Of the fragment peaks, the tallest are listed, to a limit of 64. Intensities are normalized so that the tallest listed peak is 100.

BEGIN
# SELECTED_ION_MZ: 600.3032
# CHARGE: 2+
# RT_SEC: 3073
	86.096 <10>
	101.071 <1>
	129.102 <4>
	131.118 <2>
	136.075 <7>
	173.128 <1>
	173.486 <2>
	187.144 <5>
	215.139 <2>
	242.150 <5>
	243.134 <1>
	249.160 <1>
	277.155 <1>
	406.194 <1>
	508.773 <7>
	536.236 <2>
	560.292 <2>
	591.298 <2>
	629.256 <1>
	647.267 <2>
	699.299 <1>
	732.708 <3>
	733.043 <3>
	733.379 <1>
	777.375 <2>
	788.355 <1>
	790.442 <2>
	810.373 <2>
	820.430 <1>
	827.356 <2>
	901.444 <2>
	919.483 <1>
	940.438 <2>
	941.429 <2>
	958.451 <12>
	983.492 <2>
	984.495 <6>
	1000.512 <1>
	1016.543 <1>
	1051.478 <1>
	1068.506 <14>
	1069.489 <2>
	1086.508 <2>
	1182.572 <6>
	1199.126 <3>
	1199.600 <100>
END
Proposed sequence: IQDEKYYQI (favoured); alternatively LQGYSVEYQL (outside chance)
More than one peptide fits the precursor and some of the fragments.
Measured neutral mass: 1198.592 Da
Peak labels for the first candidate:
958.45	y7
1086.51	y8
242.15	b2
777.38	b6
940.44	b7
1068.51	b8
243.13	y2-NH3
406.19	y3-NH3
941.43	y7-NH3
1069.49	y8-NH3
1051.48	b8-NH3
591.30	p-H2O^2+
1199.60	p
536.24	internal DEKY
86.10	L/I immonium
101.07	Q immonium
136.08	Y immonium

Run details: Organism(s): Homo sapiens. Sample details: run type: fraction series; strain: SK-N-MC expressing HLA-A*02:01; material: cells; health: Ewing sarcoma; treatment: untreated; extract: HLA class I peptides (bb7.2 immunoprecipitation); fraction: 7. Proteolytic digestion was not part of the sample preparation. The instrument in this experiment was Orbitrap Fusion.